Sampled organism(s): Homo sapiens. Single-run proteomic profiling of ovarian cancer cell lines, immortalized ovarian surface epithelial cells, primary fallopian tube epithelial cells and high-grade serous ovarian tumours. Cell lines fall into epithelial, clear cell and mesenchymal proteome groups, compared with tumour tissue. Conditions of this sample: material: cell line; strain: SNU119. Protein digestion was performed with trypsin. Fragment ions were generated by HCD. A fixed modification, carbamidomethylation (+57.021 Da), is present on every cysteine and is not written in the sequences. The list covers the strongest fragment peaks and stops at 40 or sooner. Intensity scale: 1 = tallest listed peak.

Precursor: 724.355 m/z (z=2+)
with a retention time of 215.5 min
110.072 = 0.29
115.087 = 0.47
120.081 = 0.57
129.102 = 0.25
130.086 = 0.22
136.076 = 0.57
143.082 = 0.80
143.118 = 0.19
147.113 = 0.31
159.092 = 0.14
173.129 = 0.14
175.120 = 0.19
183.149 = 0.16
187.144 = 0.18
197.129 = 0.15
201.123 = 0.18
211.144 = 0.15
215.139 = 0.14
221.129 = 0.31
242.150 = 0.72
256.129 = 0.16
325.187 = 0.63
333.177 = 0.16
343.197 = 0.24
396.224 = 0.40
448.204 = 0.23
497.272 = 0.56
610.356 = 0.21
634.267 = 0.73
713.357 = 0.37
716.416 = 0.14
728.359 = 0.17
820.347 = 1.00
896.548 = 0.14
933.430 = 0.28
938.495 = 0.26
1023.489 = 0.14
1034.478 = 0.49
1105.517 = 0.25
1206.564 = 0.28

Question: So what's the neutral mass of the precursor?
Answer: Take the m/z, subtract 1.00728, multiply what remains by 2, and you get 1446.695 Da.

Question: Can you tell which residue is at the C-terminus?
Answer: The residue is lysine (K).

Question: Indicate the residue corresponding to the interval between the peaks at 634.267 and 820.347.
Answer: Peak-to-peak difference 186.080; matches tryptophan (W), residue mass 186.079.

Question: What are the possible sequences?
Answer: [Carbamyl]-VVTATLWGEDADK
Conf.: probable

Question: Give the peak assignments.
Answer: 147.113: y1 | 333.177: y3 | 448.204: y4 | 634.267: y6 | 820.347: y7 | 933.430: y8 | 1034.478: y9 | 1105.517: y10 | 1206.564: y11 | 143.082: b1 | 242.150: b2 | 343.197: b3 | 129.102: y1-H2O | 130.086: y1-NH3 | 325.187: b3-H2O | 396.224: b4-H2O | 497.272: b5-H2O | 610.356: b6-H2O | 115.087: a1 | 173.129: internal VT-CO | 187.144: internal TL-CO | 197.129: internal TL-H2O | 201.123: internal VT | 215.139: internal TL | 159.092: immonium W

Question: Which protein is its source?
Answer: Replication protein A 70 kDa DNA-binding subunit (RPA1, P27694), residues 355 to 367.

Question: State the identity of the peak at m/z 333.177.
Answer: m/z: 333.177 | Ion: y3 | Description: the last 3 residues (ADK), charge 1+

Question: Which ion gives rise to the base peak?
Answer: m/z 820.347 is y7: the last 7 residues (WGEDADK), charge 1+.

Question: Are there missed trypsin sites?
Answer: Zero.